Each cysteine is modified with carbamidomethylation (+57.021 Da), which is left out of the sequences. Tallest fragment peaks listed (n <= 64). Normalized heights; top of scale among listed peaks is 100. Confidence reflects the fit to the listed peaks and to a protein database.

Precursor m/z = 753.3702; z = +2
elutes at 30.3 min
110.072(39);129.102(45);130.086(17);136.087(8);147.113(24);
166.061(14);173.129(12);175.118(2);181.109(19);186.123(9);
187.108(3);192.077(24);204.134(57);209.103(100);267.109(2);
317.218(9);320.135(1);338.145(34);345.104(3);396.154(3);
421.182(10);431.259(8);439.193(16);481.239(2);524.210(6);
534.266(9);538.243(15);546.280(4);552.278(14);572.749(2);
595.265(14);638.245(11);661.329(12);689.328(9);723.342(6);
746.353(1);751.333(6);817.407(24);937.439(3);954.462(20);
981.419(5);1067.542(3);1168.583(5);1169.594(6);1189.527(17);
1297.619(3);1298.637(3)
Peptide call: AHETLHGVDDNIGK, probability 99%
PTMs: none; Molecular formula: C63H100N20O23; Monoisotopic mass: 1504.7270 Da; Mass error: -0.8 ppm; Matched intensity: 83%; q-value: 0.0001; Observed mass: 1504.726 Da
Peak assignments:
m/z 110.072: immonium H
m/z 129.102: y1-H2O
m/z 130.086: y1-NH3
m/z 147.113: y1
m/z 181.109: a2
m/z 186.123: y2-H2O
m/z 187.108: y2-NH3
m/z 204.134: y2
m/z 209.103: b2
m/z 267.109: int(HE)
m/z 317.218: y3
m/z 320.135: b3-H2O
m/z 338.145: b3
m/z 345.104: int(DDN)
m/z 421.182: b4-H2O
m/z 431.259: y4
m/z 439.193: b4
m/z 481.239: int(HETL)
m/z 534.266: b5-H2O
m/z 538.243: b10^2+
m/z 546.280: y5
m/z 552.278: b5
m/z 595.265: b11^2+
m/z 689.328: b6
m/z 746.353: b7
m/z 817.407: y8
m/z 937.439: y9-NH3
m/z 954.462: y9
m/z 1067.542: y10
m/z 1168.583: y11
m/z 1169.594: y11 M+1
m/z 1189.527: b11
m/z 1297.619: y12

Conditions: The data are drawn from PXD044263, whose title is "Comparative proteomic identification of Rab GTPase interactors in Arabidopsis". The sample comes from Arabidopsis thaliana. Sample conditions: strain: Col-0; material: roots; treatment: naphthyl acetic acid; dose: 5 µM; time: 3 days after treatment (17 days growth); medium: 0.3x Murashige and Skoog, 1% sucrose, liquid; extract: anti-GFP co-immunoprecipitation of crosslinked microsomes. Proteins were cut into peptides with trypsin. Acquired on Q Exactive.